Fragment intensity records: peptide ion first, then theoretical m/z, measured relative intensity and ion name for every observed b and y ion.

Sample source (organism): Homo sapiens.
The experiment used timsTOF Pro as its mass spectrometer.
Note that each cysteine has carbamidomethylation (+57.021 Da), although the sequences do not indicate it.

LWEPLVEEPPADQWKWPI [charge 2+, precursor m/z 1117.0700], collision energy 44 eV
(229.1547,81) "y2"|(415.2340,96) "y3"
(429.2133,78) "b3"|(543.3289,88) "y4"
(639.3501,31) "b5"|(738.4185,69) "b6"
(857.4669,59) "y6"|(867.4611,31) "b7"
(972.4938,26) "y7"|(996.5037,46) "b8"
(1237.6365,60) "y10"|(1366.6790,34) "y11"
(1376.6732,49) "b12"|(1495.7216,100) "y12"
(1504.7318,43) "b13"

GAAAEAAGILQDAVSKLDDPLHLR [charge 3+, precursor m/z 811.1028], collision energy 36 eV
(200.1030,47) "b3"|(271.1401,33) "b4"
(375.7165,40) "y6++"|(400.1827,49) "b5"
(425.2619,24) "y3"|(471.2198,38) "b6"
(542.2569,49) "b7"|(599.2784,19) "b8"
(635.3987,100) "y5"|(712.3624,46) "b9"
(750.4257,38) "y6"|(803.9310,54) "y14++"
(825.4465,7) "b10"|(860.4730,71) "y15++"
(865.4526,26) "y7"|(917.0151,47) "y16++"
(945.5258,43) "y17++"|(978.5367,16) "y8"
(981.0444,50) "y18++"|(1016.5629,82) "y19++"
(1081.0842,32) "y20++"|(1106.6317,30) "y9"
(1116.6028,23) "y21++"|(1152.1213,38) "y22++"
(1187.6399,16) "y23++"|(1193.6637,23) "y10"
(1238.6376,7) "b14"|(1292.7321,7) "y11"
(1363.7692,7) "y12"|(1478.7961,18) "y13"

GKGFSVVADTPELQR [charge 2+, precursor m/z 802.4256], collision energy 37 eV
(243.1452,7) "b3"|(390.2136,82) "b4"
(416.2616,35) "y3"|(477.2456,60) "b5"
(576.3140,52) "b6"|(642.3569,45) "y5"
(675.3824,47) "b7"|(743.4046,100) "y6"
(746.4196,26) "b8"|(858.4316,21) "y7"
(861.4465,54) "b9"|(929.4687,84) "y8"
(962.4942,21) "b10"|(1028.5371,91) "y9"
(1127.6055,7) "y10"|(1188.5895,31) "b12"
(1214.6376,92) "y11"|(1301.6736,32) "b13"
(1361.7059,24) "y12"|(1418.7274,24) "y13"

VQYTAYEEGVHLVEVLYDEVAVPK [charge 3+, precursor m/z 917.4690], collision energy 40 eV
(228.1343,19) "b2"|(244.1656,37) "y2"
(343.2340,13) "y3"|(391.1976,51) "b3"
(414.2711,21) "y4"|(460.7398,34) "y8++"
(492.2453,20) "b4"|(513.3395,23) "y5"
(563.2824,20) "b5"|(639.2935,21) "b11++"
(642.3821,15) "y6"|(726.3457,14) "b6"
(757.4091,13) "y7"|(805.9431,31) "y14++"
(809.8910,14) "b14++"|(855.3883,11) "b7"
(859.4252,62) "b15++"|(883.9880,20) "y16++"
(915.9673,35) "b16++"|(920.4724,36) "y8"
(948.5093,10) "y17++"|(984.4309,4) "b8"
(1013.0306,33) "y18++"|(1033.5564,4) "y9"
(1055.0125,9) "b18++"|(1094.5623,29) "y19++"
(1130.0808,17) "y20++"|(1132.6249,4) "y10"
(1169.0679,19) "b20++"|(1180.6046,6) "y21++"
(1254.1206,22) "b22++"|(1261.6675,10) "y11"
(1262.1364,100) "y22++"|(1277.5797,4) "b11"
(1326.1656,12) "y23++"|(1360.7358,11) "y12"
(1473.8199,20) "y13"|(1610.8788,9) "y14"
(1618.7748,9) "b14"

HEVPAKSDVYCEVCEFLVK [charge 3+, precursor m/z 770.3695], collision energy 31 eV
(267.1088,44) "b2"|(366.1772,43) "b3"
(398.2071,60) "y6++"|(432.7141,69) "b8++"
(482.2484,47) "b9++"|(506.3337,24) "y4"
(534.2671,34) "b5"|(563.7800,43) "b10++"
(592.2780,47) "y9++"|(635.3763,17) "y5"
(643.7953,100) "b11++"|(662.3621,31) "b6"
(673.8096,63) "y10++"|(708.3167,50) "b12++"
(757.8508,41) "b13++"|(795.4069,42) "y6"
(864.4210,47) "b8"|(894.4753,36) "y7"
(902.3875,36) "b15++"|(963.4894,7) "b9"
(972.4657,7) "y16++"|(975.9217,85) "b16++"
(1021.9999,52) "y17++"|(1023.5179,19) "y8"
(1032.4637,26) "b17++"|(1081.9979,33) "b18++"
(1086.5212,7) "y18++"|(1126.5527,7) "b10"
(1183.5486,17) "y9"|(1286.5834,50) "b11"
(1346.6119,14) "y10"

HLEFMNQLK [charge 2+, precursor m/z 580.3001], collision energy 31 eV
(251.1503,77) "b2"|(260.1969,22) "y2"
(380.1928,68) "b3"|(388.2554,20) "y3"
(502.2984,20) "y4"|(527.2612,23) "b4"
(633.3389,100) "y5"|(658.3018,60) "b5"
(772.3447,36) "b6"|(780.4073,42) "y6"
(900.4033,9) "b7"|(909.4499,58) "y7"
(1013.4873,12) "b8"|(1022.5339,26) "y8"

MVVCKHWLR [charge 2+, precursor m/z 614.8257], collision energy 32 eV
(231.1162,69) "b2"|(330.1846,100) "b3"
(899.4669,77) "y6"|(941.4484,37) "b7"
(998.5353,55) "y7"|(1054.5325,69) "b8"
(1097.6036,82) "y8"